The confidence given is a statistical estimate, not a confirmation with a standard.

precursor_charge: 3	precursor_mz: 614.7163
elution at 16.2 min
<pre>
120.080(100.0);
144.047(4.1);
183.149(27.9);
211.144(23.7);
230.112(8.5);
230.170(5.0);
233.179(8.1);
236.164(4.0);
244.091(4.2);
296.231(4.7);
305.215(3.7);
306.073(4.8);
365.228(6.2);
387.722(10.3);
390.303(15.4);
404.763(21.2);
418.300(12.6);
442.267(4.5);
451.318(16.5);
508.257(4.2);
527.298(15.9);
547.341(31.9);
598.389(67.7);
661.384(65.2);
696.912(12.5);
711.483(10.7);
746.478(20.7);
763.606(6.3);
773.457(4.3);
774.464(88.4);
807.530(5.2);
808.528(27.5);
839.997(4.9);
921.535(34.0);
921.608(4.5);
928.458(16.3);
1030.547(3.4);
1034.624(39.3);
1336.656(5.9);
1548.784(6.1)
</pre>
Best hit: [+304.2071]-LENIFLPLFK[+304.2071] 0.99
PTMs: a TMTpro tag on the N-terminus and a TMTpro tag on K10
Formula: C78[13C]14H146N14[15N]4O20
Calculated mass: 1841.1312 Da
Mass error: -2.2 ppm
Explained intensity: 81%
Bond coverage: 9 of 9
Species: Homo sapiens
Neutral mass: 1841.127 Da
Matched peaks: 120.080: F immonium | 183.149: int. LP-CO | 211.144: int. LP | 244.091: int. EN | 305.215: cleaved tag | 390.303: a1 | 404.763: y4^2 | 418.300: b1 | 451.318: y1 | 547.341: b2 | 598.389: y2 | 661.384: b3 | 711.483: y3 | 746.478: a4 | 774.464: b4 | 808.528: y4 | 921.535: b5 | 921.608: y5 | 1034.624: b6

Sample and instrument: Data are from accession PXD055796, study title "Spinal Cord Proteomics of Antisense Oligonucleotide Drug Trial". Species: Homo sapiens. The sample: run type: fraction series; material: spinal cord tissue; extract: high-pH reversed-phase peptide fraction; fraction: 56. Proteolytic enzyme: trypsin. MS/MS on Orbitrap Astral, fragmentation by HCD.